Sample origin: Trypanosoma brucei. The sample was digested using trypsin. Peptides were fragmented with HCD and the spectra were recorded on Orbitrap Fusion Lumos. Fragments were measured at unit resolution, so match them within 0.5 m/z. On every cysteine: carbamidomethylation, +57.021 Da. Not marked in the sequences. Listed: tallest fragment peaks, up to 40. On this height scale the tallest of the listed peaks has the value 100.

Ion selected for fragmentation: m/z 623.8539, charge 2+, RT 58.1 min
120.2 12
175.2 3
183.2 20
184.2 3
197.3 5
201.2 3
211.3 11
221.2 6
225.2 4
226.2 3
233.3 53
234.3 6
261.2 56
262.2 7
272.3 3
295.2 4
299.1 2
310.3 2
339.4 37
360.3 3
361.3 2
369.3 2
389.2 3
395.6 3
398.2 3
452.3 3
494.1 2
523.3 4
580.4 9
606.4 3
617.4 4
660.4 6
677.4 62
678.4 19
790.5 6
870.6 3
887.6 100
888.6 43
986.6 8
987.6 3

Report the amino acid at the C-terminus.
Arginine (R)

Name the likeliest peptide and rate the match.
LFVPLPGAYGGR - almost certain

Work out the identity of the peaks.
175.2 = y1, 452.3 = y4, 523.3 = y5, 580.4 = y6, 677.4 = y7, 339.4 = y7²⁺, 790.5 = y8, 887.6 = y9, 986.6 = y10, 261.2 = b2, 360.3 = b3, 272.3 = y3-NH3, 660.4 = y7-NH3, 870.6 = y9-NH3, 233.3 = a2, 120.2 = immonium F, 678.4 = y7+i, 888.6 = y9+i